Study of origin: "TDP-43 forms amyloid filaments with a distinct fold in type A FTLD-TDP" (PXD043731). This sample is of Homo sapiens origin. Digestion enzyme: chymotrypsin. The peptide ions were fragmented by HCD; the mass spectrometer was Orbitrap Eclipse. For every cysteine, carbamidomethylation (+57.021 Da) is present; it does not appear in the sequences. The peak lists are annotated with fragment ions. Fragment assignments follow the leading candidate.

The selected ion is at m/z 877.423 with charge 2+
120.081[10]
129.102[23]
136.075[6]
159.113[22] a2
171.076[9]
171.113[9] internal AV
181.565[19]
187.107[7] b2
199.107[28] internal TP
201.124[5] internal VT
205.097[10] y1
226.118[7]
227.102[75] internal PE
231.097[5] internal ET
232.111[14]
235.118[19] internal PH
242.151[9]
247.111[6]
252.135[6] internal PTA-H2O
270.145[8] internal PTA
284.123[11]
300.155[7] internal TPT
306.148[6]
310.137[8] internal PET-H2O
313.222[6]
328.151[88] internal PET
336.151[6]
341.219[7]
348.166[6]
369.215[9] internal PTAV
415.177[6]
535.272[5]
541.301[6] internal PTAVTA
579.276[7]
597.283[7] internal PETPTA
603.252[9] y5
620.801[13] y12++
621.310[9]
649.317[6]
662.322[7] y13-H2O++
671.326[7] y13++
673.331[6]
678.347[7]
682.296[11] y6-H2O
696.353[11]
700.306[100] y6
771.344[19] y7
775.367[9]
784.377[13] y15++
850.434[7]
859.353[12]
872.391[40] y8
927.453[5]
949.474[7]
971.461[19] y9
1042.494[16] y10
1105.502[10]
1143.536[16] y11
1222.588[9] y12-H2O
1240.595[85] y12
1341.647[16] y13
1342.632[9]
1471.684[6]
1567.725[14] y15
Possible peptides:
* SVPETPTAVTAPHSSSW (secure, 99%)
Monoisotopic mass: 1752.8319 Da | Share of listed intensity explained: 73% | Backbone bonds with an ion: 11 of 16 | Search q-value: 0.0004 | Protein: Phosphatidylserine lipase ABHD16A (ABHD16A, O95870) | Residues: 28-44 | Organism: Homo sapiens | Measured neutral mass: 1752.831 Da | Order taken from the database: S1-V2, P3-E4, H13-S16